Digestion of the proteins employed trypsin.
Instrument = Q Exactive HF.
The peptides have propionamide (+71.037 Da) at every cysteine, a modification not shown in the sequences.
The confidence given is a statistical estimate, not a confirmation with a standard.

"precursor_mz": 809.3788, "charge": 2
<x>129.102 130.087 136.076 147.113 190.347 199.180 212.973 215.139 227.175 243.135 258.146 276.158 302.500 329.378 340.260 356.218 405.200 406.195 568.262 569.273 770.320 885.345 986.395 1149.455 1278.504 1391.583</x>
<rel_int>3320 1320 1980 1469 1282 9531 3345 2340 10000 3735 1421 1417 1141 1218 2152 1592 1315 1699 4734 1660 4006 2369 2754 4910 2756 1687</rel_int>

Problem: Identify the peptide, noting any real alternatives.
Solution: LLLEYTDSN[+0.9840]YEEK
Est. probability: 98%

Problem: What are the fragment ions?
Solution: y1 at 147.113 | y2 at 276.158 | y3 at 405.200 | y4 at 568.262 | y6 at 770.320 | y7 at 885.345 | y8 at 986.395 | y9 at 1149.455 | y10 at 1278.504 | y11 at 1391.583 | b2 at 227.175 | b3 at 340.260 | y1-H2O at 129.102 | y1-NH3 at 130.087 | y2-H2O at 258.146 | a2 at 199.180 | LE-CO internal at 215.139 | LE internal at 243.135 | LLE internal at 356.218 | LEY internal at 406.195 | Y immonium at 136.076

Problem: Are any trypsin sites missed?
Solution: None.

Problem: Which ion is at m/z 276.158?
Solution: The peak at m/z 276.158 comes from y2, that is, the last 2 residues (EK), charge 1+.